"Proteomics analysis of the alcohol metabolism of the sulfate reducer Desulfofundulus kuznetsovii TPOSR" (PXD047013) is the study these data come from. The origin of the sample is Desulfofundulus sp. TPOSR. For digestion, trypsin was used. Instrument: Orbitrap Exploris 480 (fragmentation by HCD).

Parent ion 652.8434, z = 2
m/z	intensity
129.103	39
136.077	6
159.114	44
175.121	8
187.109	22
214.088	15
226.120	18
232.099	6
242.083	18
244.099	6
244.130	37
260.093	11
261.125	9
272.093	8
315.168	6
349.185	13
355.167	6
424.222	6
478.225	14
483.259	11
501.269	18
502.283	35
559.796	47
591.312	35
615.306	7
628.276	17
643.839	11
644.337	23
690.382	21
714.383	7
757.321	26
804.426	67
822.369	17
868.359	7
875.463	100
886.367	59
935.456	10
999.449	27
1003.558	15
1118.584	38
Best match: SVDKANVLESSR (prob. 90%)
Cleavages seen: 9 of 11; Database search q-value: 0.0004; Measured neutral mass: 1303.672 Da
Peaks accounted for: 159.114 [a2], 175.121 [y1], 187.109 [b2], 244.130 [int(DK)], 315.168 [int(DKA)], 349.185 [y3], 478.225 [y4], 483.259 [b5-H2O], 501.269 [b5], 502.283 [y9²⁺], 559.796 [y10²⁺], 591.312 [y5], 643.839 [prec-H2O²⁺], 644.337 [prec-NH3²⁺], 690.382 [y6], 714.383 [b7], 804.426 [y7], 875.463 [y8], 1003.558 [y9], 1118.584 [y10]